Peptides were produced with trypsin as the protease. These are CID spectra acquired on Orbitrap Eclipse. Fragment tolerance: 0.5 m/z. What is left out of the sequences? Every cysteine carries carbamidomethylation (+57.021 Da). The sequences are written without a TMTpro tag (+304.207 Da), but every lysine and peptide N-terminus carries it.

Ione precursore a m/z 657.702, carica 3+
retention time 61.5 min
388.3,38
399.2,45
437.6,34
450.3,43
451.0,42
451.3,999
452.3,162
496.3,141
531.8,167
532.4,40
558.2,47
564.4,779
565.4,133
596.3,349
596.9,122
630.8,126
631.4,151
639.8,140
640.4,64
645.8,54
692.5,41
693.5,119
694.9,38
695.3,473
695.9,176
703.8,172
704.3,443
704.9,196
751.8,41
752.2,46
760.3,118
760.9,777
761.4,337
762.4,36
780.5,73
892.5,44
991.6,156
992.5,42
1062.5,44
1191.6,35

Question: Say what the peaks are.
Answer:
y(1) +K	451.3
y(2) +L	564.4
y(3) +E	693.5
y(4) +S	780.5
b(7)	991.6
b(7) 2+	496.3
b(8) +A	1062.5
b(9) +E	1191.6
b(9) 2+	596.3
b(10) 2+ +S	639.8
b(11) 2+ +E	704.3
b(12) 2+ +L	760.9
b(10)-H2O 2+	630.8
b(11)-H2O 2+	695.3
b(12)-H2O 2+	751.8
y(1) 13C	452.3
y(2) 13C	565.4
b(7) 13C	992.5

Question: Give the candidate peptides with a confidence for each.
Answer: NVDTTGVAESELK - 99%

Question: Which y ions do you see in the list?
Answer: y1, y2, y3 and y4.

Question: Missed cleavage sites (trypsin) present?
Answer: Zero missed sites.